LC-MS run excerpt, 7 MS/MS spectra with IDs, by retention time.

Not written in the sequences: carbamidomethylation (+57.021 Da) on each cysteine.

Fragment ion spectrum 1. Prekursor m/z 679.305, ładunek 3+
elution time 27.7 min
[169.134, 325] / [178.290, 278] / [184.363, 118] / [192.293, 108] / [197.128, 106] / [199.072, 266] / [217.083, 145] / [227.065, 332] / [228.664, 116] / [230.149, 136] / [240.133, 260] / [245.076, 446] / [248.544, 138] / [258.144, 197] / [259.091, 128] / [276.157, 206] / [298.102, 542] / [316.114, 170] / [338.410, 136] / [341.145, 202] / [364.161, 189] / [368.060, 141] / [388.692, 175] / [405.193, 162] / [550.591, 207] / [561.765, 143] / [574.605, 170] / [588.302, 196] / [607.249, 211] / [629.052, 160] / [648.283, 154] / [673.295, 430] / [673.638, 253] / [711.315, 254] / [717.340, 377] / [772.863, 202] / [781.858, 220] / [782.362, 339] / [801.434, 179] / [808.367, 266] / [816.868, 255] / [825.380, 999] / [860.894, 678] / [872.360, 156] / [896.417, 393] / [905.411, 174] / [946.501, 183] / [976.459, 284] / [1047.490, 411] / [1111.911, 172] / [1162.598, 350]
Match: EDAASEEEKAAEKENEEK (near certain)
Annotated peaks:
a2	217.083
b2-H2O	227.065
b2	245.076
y2-H2O	258.144
internal EE	259.091
y2	276.157
b3-H2O	298.102
b3	316.114
y6++	388.692
y3	405.193
y10++	588.302
y5	648.283
precursor-H2O+++	673.295
precursor-NH3+++	673.638
y12++	717.340
y13-H2O++	772.863
y13++	781.858
y13++ M+1	782.362
y14-NH3++	816.868
y14++	825.380
y15++	860.894
b16-NH3++	872.360
y16++	896.417
y7	905.411
y8	976.459
y9	1047.490

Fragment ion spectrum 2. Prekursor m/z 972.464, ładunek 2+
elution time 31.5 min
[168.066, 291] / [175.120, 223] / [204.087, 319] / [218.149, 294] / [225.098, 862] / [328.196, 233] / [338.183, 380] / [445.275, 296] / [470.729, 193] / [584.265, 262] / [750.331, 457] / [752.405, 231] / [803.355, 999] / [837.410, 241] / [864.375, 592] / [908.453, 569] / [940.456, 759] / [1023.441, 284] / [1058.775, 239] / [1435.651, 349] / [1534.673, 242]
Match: SHLDEVREQM[Oxidation]EEVQAK (very likely)
Annotated peaks:
y2	218.149
b2	225.098
y3-H2O	328.196
b3	338.183
y4	445.275
b12++	750.331
b7	837.410
precursor-CH4SO++	940.456

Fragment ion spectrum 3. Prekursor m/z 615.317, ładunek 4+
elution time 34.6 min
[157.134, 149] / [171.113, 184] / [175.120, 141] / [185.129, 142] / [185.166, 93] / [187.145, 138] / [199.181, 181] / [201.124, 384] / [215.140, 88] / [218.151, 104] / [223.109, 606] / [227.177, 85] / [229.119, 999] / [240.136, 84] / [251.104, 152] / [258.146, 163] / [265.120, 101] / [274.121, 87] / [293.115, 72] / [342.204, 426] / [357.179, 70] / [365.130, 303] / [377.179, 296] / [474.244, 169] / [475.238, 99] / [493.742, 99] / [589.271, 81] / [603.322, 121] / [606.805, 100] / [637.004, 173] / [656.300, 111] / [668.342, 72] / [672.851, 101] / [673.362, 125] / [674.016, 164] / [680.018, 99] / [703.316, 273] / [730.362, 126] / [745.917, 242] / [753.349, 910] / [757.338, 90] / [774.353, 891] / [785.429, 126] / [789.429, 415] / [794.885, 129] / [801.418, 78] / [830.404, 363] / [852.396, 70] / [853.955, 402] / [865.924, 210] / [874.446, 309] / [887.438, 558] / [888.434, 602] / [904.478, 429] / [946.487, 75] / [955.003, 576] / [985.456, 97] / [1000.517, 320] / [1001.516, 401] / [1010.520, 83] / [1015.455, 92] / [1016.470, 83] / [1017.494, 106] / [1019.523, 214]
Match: GLSYETTESPRPAGQVANRPEAK (very likely)
Annotated peaks:
b2	171.113
y2-NH3	201.124
y2	218.151
b3-H2O	240.136
b3	258.146
y17+++	603.322
y18+++	637.004
y19+++	680.018
y14++	745.917
y7	785.429
y15++	789.429
y16++	853.955
y17++	904.478
y18-NH3++	946.487
y18++	955.003
y19-H2O++	1010.520
y19++	1019.523

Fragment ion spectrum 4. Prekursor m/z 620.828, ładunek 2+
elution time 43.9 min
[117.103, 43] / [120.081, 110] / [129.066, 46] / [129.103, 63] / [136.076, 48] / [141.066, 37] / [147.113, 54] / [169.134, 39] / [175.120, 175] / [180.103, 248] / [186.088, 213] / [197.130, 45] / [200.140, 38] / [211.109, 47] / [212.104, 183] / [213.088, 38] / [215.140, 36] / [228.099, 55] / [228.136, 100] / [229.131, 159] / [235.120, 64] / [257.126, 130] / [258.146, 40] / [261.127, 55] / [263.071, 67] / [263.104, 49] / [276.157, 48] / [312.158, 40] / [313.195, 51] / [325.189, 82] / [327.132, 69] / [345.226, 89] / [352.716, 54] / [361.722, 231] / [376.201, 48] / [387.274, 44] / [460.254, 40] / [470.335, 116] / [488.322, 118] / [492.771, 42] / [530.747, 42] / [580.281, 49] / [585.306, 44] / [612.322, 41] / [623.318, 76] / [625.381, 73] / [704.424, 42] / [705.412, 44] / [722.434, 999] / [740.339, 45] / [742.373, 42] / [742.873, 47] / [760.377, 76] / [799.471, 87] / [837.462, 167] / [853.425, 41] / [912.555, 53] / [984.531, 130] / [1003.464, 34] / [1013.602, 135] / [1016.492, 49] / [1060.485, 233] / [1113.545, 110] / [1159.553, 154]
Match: AGGAFDPHTLVR (near certain)
Annotated peaks:
immonium F	120.081
b2	129.066
y1	175.120
b3	186.088
internal TL-H2O	197.130
internal DP	213.088
internal TL	215.140
a4	229.131
internal PH	235.120
b4	257.126
internal FD	263.104
y6-H2O++	352.716
y6++	361.722
y3	387.274
y4	488.322
y8++	492.771
y11++	585.306
y5	625.381
y6-H2O	704.424
y6-NH3	705.412
y6	722.434
y7	837.462
y8	984.531
Probable second peptide in the scan: VQTLSNQPLLK [z=2] - y1 147.113, b2 228.136, y4 470.335, y7 799.471, y8 912.555, y9 1013.602

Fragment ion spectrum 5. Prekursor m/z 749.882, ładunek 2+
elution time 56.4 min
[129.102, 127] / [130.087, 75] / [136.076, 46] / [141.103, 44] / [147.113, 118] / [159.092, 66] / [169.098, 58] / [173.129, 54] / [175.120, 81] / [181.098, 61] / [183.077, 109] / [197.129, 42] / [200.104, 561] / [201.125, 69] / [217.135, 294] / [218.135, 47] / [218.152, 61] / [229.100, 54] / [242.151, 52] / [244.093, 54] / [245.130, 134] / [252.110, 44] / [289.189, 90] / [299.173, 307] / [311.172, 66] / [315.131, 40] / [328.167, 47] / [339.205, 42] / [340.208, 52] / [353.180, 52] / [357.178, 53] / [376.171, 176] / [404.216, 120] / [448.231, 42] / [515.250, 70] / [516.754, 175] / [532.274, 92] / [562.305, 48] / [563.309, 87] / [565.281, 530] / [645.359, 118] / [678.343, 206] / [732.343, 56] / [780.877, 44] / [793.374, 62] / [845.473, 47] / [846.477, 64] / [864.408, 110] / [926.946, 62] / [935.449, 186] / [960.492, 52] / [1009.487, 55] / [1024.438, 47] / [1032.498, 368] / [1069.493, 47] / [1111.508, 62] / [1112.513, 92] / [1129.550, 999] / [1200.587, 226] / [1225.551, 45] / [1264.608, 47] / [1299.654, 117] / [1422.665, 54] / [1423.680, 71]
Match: AQVAPPAADMLQMR (near certain)
Annotated peaks:
internal AP-CO	141.103
internal AP	169.098
y1	175.120
b2-NH3	183.077
b2	200.104
internal LQ	242.151
b3	299.173
b4-NH3	353.180
y9++	516.754
y10++	565.281
y5	678.343
y6	793.374
y7	864.408
y8	935.449
y9	1032.498
y10-NH3	1112.513
y10	1129.550
y11	1200.587
y12	1299.654
Probable second peptide in the scan: MPFPVNHGTSSEDSLLQDAAK [z=3] - y1 147.113, y2 218.152, b2 229.100, y3 289.189, b3 376.171, y4 404.216, y5 532.274, y6 645.359, y8 845.473

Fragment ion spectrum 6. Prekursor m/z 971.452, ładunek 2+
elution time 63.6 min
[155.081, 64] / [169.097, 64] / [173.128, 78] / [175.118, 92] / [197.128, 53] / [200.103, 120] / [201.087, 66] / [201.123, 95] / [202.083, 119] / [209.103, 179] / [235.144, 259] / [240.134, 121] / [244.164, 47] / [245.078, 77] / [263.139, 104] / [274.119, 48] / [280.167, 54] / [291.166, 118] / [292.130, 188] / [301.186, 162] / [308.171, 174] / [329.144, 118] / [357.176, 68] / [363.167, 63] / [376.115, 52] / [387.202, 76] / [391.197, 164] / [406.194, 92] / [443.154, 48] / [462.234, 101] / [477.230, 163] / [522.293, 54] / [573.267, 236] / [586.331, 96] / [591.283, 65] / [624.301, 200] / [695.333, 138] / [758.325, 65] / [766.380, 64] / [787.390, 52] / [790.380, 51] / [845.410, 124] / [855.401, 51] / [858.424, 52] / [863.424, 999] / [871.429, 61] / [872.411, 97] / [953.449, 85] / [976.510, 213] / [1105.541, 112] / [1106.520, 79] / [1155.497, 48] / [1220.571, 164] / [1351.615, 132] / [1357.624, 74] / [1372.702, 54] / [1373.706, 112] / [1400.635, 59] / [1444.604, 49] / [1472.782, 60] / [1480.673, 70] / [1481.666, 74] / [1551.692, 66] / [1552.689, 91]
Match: VYQAEMDELPAAFADGSK (near certain)
Annotated peaks:
internal PA	169.097
internal QA	200.103
internal AE	201.087
a2	235.144
internal PAA	240.134
internal DE	245.078
b2	263.139
y3	291.166
internal YQ	292.130
internal QAE	329.144
internal YQA	363.167
internal EMD	376.115
internal PAAF	387.202
b3	391.197
y4	406.194
b4	462.234
y5	477.230
b5-H2O	573.267
b5	591.283
y6	624.301
y7	695.333
y8	766.380
y9-H2O	845.410
y9	863.424
y10	976.510
y11	1105.541
y12	1220.571
y13	1351.615
y14	1480.673
y14 M+1	1481.666
y15	1551.692
y15 M+1	1552.689

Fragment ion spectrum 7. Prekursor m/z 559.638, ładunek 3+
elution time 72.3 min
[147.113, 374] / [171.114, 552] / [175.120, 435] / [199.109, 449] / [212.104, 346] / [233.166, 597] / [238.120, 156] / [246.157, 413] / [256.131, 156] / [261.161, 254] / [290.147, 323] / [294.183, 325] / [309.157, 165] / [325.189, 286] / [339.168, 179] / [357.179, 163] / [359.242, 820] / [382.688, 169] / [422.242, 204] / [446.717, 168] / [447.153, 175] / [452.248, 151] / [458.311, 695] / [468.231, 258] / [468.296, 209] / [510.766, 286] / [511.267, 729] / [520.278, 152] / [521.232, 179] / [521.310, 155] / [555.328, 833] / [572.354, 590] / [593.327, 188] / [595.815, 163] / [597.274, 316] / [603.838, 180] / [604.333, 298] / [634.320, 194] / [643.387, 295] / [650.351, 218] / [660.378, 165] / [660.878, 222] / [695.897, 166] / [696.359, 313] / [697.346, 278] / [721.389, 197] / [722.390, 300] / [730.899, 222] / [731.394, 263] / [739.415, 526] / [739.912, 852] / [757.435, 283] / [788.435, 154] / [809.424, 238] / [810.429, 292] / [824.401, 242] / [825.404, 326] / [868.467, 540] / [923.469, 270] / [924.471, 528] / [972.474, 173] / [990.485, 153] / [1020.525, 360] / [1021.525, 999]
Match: TPSALRAELAAQSSFK (very likely)
Annotated peaks:
y1	147.113
a2	171.114
b2	199.109
internal PSA-H2O	238.120
internal PSA	256.131
y5-NH3++	290.147
y2	294.183
b4-H2O	339.168
b4	357.179
b5-H2O	452.248
y11-NH3++	595.815
y11++	604.333
y12++	660.878
y14-H2O++	730.899
y14-NH3++	731.394
y14++	739.912
y15++	788.435
b8-NH3	809.424

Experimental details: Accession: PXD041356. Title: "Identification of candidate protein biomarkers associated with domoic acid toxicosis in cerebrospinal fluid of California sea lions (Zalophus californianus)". In terms of species, the sample is from Zalophus californianus. Proteomics of cerebrospinal fluid from stranded California sea lions to find candidate biomarkers of domoic acid toxicosis. Animals were grouped as acute toxicosis (n=8), chronic toxicosis (n=19) or no toxicosis (n=13), with 40 post-mortem CSF samples analysed label-free. The protein sample was treated with trypsin for digestion. Measured on Orbitrap Fusion Lumos.